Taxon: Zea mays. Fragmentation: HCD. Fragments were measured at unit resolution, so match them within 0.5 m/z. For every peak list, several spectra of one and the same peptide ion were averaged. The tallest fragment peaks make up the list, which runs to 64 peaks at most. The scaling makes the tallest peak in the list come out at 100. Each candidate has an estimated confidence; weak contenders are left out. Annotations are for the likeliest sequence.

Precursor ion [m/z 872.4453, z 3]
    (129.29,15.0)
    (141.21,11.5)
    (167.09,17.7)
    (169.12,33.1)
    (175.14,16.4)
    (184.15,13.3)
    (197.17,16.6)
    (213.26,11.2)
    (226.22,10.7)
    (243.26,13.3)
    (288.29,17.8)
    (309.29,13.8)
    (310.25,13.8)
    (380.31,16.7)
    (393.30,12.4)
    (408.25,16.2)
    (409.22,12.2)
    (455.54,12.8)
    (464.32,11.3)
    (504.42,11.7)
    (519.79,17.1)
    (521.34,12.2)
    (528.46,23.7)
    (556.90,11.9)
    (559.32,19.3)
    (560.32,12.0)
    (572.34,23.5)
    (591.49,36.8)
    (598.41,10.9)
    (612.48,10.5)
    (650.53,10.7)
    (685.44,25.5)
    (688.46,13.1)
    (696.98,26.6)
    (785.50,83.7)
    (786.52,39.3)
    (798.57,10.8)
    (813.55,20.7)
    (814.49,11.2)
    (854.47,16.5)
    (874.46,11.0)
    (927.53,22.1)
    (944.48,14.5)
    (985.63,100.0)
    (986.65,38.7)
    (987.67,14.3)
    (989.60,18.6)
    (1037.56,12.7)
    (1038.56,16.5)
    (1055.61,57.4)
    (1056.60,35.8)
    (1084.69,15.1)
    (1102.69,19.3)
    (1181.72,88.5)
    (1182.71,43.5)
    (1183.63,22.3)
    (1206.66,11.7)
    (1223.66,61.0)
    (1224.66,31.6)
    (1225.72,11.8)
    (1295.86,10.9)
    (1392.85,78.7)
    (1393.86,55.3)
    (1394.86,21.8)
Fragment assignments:
m/z 175.14: y1
m/z 288.29: y2
m/z 559.32: y5
m/z 688.46: y6
m/z 785.50: y7
m/z 393.30: y7 2+
m/z 985.63: y9
m/z 1084.69: y10
m/z 1181.72: y11
m/z 591.49: y11 2+
m/z 1295.86: y12
m/z 1392.85: y13
m/z 696.98: y13 2+
m/z 572.34: b5
m/z 685.44: b6
m/z 813.55: b7
m/z 927.53: b8
m/z 464.32: b8 2+
m/z 1055.61: b9
m/z 528.46: b9 2+
m/z 1223.66: b11
m/z 612.48: b11 2+
m/z 854.47: y8-H2O
m/z 167.09: b2-H2O
m/z 1037.56: b9-H2O
m/z 1038.56: b9-NH3
m/z 1206.66: b11-NH3
m/z 786.52: y7 M+1
m/z 814.49: b7 M+1
m/z 986.65: y9 M+1
m/z 1056.60: b9 M+1
m/z 1182.71: y11 M+1
m/z 1224.66: b11 M+1
m/z 1393.86: y13 M+1
Top hit: SPSHYIQNQPAPNPVLSPEAAELR
Conf.: 0.99
Formula: C115H179N33O37
Monoisotopic mass: 2614.3140 Da
Matched intensity: 71%
Bond coverage: 15 of 23
Order not fixed by the main ion series: S1-Y5, P10-A11, L16-S17, A20-E22